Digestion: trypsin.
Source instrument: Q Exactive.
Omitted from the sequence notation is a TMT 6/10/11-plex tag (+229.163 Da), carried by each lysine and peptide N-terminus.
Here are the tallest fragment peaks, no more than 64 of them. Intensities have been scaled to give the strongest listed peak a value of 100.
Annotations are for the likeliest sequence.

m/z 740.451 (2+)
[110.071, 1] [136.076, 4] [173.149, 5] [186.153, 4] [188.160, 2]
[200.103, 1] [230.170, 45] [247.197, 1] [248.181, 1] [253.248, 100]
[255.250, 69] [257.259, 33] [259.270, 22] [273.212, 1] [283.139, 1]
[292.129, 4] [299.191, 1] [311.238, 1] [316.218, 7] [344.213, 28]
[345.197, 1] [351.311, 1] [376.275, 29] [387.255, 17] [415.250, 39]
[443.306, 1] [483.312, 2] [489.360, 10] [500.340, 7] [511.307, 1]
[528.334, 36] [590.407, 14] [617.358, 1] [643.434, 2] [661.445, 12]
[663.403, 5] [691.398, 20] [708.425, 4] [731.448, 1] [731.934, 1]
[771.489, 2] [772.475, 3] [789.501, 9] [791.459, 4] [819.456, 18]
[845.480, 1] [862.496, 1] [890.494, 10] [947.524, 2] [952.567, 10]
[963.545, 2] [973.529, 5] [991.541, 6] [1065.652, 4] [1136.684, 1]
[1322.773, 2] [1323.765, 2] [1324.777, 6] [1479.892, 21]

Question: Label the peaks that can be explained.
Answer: 376.275 [y1+] | 489.360 [y2+] | 590.407 [y3+] | 661.445 [y4+] | 789.501 [y5+] | 952.567 [y6+] | 1065.652 [y7+] | 1136.684 [y8+] | 344.213 [b1+] | 415.250 [b2+] | 528.334 [b3+] | 691.398 [b4+] | 819.456 [b5+] | 890.494 [b6+] | 991.541 [b7+] | 643.434 [y4-H2O+] | 771.489 [y5-H2O+] | 772.475 [y5-NH3+] | 511.307 [b3-NH3+] | 973.529 [b7-H2O+] | 316.218 [a1+] | 387.255 [a2+] | 500.340 [a3+] | 663.403 [a4+] | 791.459 [a5+] | 862.496 [a6+] | 963.545 [a7+] | 731.448 [prec-H2O++] | 731.934 [prec-NH3++] | 1479.892 [prec+] | 200.103 [int. QA] | 292.129 [int. YQ] | 136.076 [immonium Y] | 230.170 [intact tag]

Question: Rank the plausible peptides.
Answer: NALYQATIK
Match probability: 0.99

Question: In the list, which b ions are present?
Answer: b1, b2, b3, b4, b5, b6 and b7.

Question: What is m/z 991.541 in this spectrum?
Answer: m/z 991.541 is due to b7+, that is, the first 7 residues (NALYQAT), charge 1+.

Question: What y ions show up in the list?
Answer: y1, y2, y3, y4, y5, y6, y7 and y8.

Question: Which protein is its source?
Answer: 26S proteasome regulatory subunit RPN7 (KIW84_041995, A0A9D4XE58, Pisum sativum), residues 362 to 370.